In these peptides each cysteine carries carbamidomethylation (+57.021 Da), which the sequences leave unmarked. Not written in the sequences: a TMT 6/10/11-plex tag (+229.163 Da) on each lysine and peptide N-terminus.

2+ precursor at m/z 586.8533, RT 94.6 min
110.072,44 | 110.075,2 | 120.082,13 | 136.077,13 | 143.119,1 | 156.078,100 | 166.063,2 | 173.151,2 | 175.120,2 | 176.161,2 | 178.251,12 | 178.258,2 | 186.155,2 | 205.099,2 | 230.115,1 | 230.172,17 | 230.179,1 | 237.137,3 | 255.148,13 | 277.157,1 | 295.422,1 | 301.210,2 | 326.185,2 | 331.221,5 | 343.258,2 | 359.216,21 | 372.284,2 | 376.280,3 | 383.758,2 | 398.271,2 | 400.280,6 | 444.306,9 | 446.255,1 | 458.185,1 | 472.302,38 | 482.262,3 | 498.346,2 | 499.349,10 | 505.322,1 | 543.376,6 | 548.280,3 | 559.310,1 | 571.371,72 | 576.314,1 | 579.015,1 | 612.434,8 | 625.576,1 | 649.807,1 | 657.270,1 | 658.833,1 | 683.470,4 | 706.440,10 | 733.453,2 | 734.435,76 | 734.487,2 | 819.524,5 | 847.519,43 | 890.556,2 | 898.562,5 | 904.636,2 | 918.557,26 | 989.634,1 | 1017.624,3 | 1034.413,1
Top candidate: ELVYLAVH (99%)
Chemical formula: C53[13C]4H90N11[15N]O14; Theoretical neutral mass: 1171.6804 Da; Cleavages seen: 7 of 7; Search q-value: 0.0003; Specificity: one end was not made by the enzyme
Annotation: 156.08 y1 | 255.15 y2 | 326.19 y3 | 359.22 b1 | 472.30 b2 | 571.37 b3 | 734.44 b4 | 847.52 b5 | 918.56 b6 | 1017.62 b7 | 237.14 y2-18 | 331.22 a1 | 444.31 a2 | 543.38 a3 | 706.44 a4 | 819.52 a5 | 989.63 a7 | 277.16 int YL | 110.07 immonium H | 136.08 immonium Y | 230.17 tag ion

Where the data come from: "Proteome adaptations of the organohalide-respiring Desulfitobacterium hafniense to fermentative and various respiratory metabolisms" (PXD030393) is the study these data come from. Sample origin: Desulfitobacterium hafniense DCB-2. Conditions of this sample: strain: DCB-2; material: cells; extract: OFF-Gel peptide fraction; fraction: 05. enzyme=trypsin. MS instrument: Orbitrap Fusion Lumos | fragmentation: HCD.